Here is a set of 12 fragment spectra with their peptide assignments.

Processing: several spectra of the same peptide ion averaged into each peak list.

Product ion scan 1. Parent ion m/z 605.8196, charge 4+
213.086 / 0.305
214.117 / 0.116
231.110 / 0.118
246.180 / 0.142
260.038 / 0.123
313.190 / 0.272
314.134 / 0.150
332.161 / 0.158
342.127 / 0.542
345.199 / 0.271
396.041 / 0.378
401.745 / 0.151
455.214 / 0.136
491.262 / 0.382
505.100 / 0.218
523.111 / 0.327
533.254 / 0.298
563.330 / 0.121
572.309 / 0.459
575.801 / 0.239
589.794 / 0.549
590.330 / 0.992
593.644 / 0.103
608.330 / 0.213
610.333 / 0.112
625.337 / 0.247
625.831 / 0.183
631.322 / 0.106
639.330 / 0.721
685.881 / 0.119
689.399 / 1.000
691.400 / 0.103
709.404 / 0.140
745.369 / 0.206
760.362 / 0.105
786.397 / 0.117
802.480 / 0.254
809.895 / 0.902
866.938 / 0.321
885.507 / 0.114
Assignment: AKEFM[+15.9949]EKGQLVPDEIVVNMVK (90%)
What each peak is:
246.180 → y2
491.262 → y4
590.330 → y5
689.399 → y6
345.199 → y6 2+
802.480 → y7
401.745 → y7 2+
572.309 → y10 2+
533.254 → b9 2+
589.794 → b10 2+
639.330 → b11 2+
745.369 → b13 2+
809.895 → b14 2+
213.086 → internal-PD
214.117 → internal-VN
313.190 → internal-VVN
342.127 → internal-PDE
455.214 → internal-PDEI

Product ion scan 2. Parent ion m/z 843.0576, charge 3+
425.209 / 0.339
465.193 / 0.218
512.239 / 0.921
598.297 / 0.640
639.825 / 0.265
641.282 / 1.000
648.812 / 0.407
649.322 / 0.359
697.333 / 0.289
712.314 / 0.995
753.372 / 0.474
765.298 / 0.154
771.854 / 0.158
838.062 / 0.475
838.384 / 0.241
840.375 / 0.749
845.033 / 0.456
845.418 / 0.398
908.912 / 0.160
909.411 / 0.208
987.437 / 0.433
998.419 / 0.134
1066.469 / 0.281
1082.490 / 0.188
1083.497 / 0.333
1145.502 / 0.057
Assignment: APNLEDLGTGNLTDEFQAESYSR (90%)
What each peak is:
425.209 → y3
512.239 → y4
641.282 → y5
712.314 → y6
840.375 → y7
987.437 → y8
1066.469 → y19 2+
753.372 → b7
1082.490 → b11

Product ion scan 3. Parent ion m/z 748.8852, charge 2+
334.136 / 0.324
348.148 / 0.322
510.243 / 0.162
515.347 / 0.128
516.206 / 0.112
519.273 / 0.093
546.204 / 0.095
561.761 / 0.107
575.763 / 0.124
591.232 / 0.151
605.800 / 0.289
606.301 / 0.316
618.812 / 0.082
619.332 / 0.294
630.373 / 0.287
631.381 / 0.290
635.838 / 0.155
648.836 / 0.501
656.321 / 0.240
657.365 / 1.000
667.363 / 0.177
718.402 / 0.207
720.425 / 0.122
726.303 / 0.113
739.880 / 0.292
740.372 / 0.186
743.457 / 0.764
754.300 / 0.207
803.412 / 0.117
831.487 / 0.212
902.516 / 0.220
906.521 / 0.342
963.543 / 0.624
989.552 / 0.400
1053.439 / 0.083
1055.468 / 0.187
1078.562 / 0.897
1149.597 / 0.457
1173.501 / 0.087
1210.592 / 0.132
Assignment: AEFADGYLDAAIIK (99%)
What each peak is:
515.347 → y5
630.373 → y6
743.457 → y7
906.521 → y8
963.543 → y9
1078.562 → y10
1149.597 → y11
648.836 → y12 2+
348.148 → b3
591.232 → b6
754.300 → b7
1053.439 → b10
516.206 → b5-H2O
726.303 → a7
334.136 → internal-FAD

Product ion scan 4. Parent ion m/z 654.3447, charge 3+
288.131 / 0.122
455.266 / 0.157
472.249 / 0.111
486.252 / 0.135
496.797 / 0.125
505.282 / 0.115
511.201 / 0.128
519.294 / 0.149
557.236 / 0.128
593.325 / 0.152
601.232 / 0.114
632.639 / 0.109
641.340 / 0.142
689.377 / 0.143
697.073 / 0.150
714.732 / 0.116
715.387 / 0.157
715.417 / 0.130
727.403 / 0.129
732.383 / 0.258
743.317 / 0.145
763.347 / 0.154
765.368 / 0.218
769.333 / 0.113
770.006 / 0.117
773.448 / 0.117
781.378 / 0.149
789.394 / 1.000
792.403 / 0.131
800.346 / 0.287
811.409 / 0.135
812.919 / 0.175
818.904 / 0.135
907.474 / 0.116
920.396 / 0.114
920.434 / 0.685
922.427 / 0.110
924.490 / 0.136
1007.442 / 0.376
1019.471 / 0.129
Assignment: AVMIGLAATNVMGEVDITR (90%)
What each peak is:
789.394 → y7
920.434 → y8
472.249 → b5
727.403 → b8
486.252 → y4-H2O
765.368 → y15-NH3 2+
288.131 → internal-VMG

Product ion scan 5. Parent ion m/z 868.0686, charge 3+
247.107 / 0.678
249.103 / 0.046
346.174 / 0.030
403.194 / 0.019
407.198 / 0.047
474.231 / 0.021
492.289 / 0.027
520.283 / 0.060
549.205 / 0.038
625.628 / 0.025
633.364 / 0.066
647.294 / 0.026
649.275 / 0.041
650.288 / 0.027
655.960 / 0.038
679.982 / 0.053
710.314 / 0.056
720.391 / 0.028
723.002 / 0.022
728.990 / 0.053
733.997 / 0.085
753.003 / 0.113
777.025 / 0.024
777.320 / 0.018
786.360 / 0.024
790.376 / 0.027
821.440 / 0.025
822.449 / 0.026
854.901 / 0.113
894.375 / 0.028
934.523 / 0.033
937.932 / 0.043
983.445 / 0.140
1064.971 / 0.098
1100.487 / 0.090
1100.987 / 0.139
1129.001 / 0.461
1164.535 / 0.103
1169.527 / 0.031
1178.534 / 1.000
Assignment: APTHIISTISDDRGDEPC[+57.0215]YAGVPM (99%)
What each peak is:
247.107 → y2
346.174 → y3
403.194 → y4
474.231 → y5
894.375 → y8
407.198 → b4
520.283 → b5
633.364 → b6
720.391 → b7
821.440 → b8
934.523 → b9
790.376 → b15 2+
854.901 → b16 2+
983.445 → b18 2+
1064.971 → b19 2+
1100.487 → b20 2+
1129.001 → b21 2+
1178.534 → b22 2+
1169.527 → b22-H2O 2+
492.289 → a5
549.205 → internal-PC[+57.0215]YAG
822.449 → b8 13C
1100.987 → b20 2+ 13C

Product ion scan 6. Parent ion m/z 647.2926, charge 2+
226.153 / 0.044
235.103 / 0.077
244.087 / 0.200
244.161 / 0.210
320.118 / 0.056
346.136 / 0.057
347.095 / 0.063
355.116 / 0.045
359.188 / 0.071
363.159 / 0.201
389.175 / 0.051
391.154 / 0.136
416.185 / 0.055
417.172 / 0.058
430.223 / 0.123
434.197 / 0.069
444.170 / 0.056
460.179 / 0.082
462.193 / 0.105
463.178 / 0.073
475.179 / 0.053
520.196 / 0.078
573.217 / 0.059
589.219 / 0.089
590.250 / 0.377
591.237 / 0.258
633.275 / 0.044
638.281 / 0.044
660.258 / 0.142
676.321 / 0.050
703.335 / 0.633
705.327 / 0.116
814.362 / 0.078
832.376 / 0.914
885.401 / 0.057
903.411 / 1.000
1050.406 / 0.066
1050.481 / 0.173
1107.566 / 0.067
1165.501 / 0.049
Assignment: AGDFAELC[+57.0215]ADPK (99%)
What each peak is:
244.161 → y2
359.188 → y3
430.223 → y4
590.250 → y5
703.335 → y6
832.376 → y7
903.411 → y8
1050.481 → y9
1165.501 → y10
244.087 → b3
391.154 → b4
462.193 → b5
591.237 → b6
1050.406 → b10
226.153 → y2-H2O
814.362 → y7-H2O
885.401 → y8-H2O
573.217 → b6-H2O
363.159 → a4
434.197 → a5
638.281 → p-H2O 2+
320.118 → internal-GDF
347.095 → internal-C[+57.0215]AD
460.179 → internal-LC[+57.0215]AD
463.178 → internal-DFAE

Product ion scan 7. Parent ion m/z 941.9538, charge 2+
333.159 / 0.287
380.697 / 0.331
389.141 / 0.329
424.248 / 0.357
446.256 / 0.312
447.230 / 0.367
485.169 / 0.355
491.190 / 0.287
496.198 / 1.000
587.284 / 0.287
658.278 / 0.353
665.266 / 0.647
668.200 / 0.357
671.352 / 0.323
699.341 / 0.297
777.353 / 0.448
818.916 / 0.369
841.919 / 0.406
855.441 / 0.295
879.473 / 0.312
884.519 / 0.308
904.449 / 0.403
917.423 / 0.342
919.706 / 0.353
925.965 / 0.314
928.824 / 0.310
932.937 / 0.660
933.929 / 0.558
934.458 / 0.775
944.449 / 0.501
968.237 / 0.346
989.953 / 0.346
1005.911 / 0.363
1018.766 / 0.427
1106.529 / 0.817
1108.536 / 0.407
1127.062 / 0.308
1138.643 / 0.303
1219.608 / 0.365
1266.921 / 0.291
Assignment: AEMFGQLTTGLESAWNK (90%)
What each peak is:
447.230 → y3
904.449 → y8
1106.529 → y10
1219.608 → y11
841.919 → y15 2+
777.353 → b7
587.284 → y5-H2O
932.937 → p-H2O 2+

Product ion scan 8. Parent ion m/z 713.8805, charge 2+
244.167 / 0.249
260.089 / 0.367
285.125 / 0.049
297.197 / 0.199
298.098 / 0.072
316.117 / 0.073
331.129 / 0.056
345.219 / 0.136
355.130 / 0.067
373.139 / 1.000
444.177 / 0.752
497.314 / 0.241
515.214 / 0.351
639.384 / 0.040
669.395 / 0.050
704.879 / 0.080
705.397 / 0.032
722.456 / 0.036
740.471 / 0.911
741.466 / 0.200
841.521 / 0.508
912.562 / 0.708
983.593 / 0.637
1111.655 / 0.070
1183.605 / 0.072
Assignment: [+42.0106]-ASDGAAATPAKVTPK (99%)
What each peak is:
244.167 → y2
345.219 → y3
740.471 → y7
841.521 → y8
912.562 → y9
983.593 → y10
1111.655 → y12
316.117 → b3
373.139 → b4
444.177 → b5
515.214 → b6
1183.605 → b13
722.456 → y7-H2O
355.130 → b4-H2O
704.879 → p-H2O 2+
260.089 → internal-SDG
297.197 → internal-PAK
331.129 → internal-SDGA
497.314 → internal-PAKVT
741.466 → y7 13C

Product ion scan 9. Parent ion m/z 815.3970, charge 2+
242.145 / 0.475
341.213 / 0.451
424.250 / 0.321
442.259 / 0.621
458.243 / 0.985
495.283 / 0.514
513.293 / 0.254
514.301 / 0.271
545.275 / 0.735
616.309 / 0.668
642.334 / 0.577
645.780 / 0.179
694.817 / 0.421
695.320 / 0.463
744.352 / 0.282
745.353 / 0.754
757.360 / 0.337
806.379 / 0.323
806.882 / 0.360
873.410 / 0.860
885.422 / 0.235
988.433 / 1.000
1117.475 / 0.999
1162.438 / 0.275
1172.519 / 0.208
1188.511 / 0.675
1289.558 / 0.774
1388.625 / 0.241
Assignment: AAVVTAEDGAEASPWR (99%)
What each peak is:
458.243 → y3
545.275 → y4
616.309 → y5
745.353 → y6
873.410 → y8
988.433 → y9
1117.475 → y10
1188.511 → y11
1289.558 → y12
1388.625 → y13
694.817 → y13 2+
744.352 → y14 2+
242.145 → b3
341.213 → b4
442.259 → b5
513.293 → b6
642.334 → b7
757.360 → b8
885.422 → b10
1172.519 → b13
424.250 → b5-H2O
495.283 → b6-H2O
806.379 → p-H2O 2+
806.882 → p-NH3 2+
695.320 → y13 2+ 13C

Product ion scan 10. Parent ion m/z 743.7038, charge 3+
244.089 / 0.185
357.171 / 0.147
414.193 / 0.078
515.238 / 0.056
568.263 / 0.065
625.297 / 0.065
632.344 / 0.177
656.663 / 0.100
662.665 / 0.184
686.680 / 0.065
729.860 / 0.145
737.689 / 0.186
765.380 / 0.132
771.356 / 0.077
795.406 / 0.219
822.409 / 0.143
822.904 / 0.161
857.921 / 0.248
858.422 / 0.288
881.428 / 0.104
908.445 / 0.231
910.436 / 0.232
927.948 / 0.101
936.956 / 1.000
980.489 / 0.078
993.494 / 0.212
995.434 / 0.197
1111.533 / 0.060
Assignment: DGALGTANAPIHMVTAETGQFK (90%)
What each peak is:
881.428 → y8
980.489 → y9
1111.533 → y10
729.860 → y13 2+
765.380 → y14 2+
822.409 → y15 2+
857.921 → y16 2+
908.445 → y17 2+
936.956 → y18 2+
993.494 → y19 2+
662.665 → y19 3+
244.089 → b3
357.171 → b4
414.193 → b5
515.238 → b6
771.356 → b9
625.297 → b13 2+
927.948 → y18-H2O 2+
568.263 → b7-H2O
737.689 → p-H2O 3+
822.904 → y15 2+ 13C
858.422 → y16 2+ 13C

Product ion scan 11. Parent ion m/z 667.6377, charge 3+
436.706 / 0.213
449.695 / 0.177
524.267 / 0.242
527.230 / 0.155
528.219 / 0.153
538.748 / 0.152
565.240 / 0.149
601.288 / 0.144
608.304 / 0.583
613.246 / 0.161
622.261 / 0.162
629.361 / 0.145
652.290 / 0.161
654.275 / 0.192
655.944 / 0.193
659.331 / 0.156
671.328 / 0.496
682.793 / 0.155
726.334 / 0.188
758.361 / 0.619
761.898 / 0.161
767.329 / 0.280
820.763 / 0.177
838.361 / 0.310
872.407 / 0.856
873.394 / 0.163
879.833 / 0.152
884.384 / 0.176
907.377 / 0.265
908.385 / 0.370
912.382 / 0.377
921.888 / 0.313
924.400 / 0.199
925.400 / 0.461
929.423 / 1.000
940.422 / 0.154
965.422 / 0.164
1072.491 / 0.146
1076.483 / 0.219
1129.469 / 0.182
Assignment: AAQTHVDN[+0.9840]SFGNSFEFTK (95%)
What each peak is:
524.267 → y4
671.328 → y5
758.361 → y6
872.407 → y7
436.706 → y7 2+
929.423 → y8
1076.483 → y9
538.748 → y9 2+
965.422 → y17 2+
608.304 → b6
838.361 → b8
925.400 → b9
1129.469 → b11
565.240 → b11 2+
622.261 → b12 2+
912.382 → y8-NH3
907.377 → b9-H2O
528.219 → b10-NH3 2+
613.246 → b12-H2O 2+

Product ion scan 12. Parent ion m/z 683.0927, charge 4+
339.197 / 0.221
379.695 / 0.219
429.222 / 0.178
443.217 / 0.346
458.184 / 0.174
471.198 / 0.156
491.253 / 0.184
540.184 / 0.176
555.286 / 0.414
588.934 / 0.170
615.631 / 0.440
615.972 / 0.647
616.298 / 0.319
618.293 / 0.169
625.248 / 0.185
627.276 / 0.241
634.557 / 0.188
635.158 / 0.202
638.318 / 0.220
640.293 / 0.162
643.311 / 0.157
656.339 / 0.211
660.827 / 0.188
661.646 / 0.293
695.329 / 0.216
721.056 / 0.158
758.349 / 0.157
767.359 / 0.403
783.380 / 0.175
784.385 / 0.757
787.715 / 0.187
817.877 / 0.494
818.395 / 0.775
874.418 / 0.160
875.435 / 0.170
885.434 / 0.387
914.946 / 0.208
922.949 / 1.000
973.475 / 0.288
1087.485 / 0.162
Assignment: AAVQGQTQTPLTGSQQAYEHSSSKPK (90%)
What each peak is:
695.329 → y12 2+
767.359 → y14 2+
817.877 → y15 2+
874.418 → y16 2+
922.949 → y17 2+
615.631 → y17 3+
973.475 → y18 2+
555.286 → b6
656.339 → b7
784.385 → b8
885.434 → b9
758.349 → y14-H2O 2+
638.318 → b7-H2O
615.972 → y17 3+ 13C
616.298 → y17 3+ 13C2

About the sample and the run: Sampled organism(s): Zea mays. The fragments were produced by CID.